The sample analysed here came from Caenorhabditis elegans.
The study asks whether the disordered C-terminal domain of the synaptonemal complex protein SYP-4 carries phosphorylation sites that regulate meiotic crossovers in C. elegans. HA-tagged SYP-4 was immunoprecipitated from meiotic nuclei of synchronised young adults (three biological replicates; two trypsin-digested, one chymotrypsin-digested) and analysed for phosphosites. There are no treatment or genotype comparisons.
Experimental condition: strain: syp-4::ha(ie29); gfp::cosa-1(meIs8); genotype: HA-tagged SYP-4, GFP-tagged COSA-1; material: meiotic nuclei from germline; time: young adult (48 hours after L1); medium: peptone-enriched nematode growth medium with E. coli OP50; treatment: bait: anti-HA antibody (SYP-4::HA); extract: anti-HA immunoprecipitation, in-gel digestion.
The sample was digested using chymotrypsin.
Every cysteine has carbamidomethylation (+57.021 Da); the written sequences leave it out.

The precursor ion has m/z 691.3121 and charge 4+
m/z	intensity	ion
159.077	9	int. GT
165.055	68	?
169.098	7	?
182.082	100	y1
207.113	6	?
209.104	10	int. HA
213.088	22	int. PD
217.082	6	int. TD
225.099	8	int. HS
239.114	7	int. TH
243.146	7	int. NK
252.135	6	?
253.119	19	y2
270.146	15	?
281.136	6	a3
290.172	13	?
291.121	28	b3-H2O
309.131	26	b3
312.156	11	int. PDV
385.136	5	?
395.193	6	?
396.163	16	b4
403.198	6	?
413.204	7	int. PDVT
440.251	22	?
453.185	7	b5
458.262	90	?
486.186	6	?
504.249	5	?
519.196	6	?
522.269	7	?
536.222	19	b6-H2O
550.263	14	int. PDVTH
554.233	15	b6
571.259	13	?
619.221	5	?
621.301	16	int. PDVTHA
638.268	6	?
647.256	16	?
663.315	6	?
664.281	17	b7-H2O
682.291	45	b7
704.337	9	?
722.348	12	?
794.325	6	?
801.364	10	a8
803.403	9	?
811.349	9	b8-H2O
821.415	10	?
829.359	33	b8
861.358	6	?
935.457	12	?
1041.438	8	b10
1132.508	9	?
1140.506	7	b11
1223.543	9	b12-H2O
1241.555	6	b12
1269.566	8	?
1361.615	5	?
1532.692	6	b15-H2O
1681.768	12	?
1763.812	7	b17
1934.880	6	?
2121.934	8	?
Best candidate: GNHSGTQFPDVTHATVNKN(+0.98)GTETDAY - 80%; GNHSGTQFPDVTHATVN(+0.98)KNGTETDAY - 5%; none of these - 15%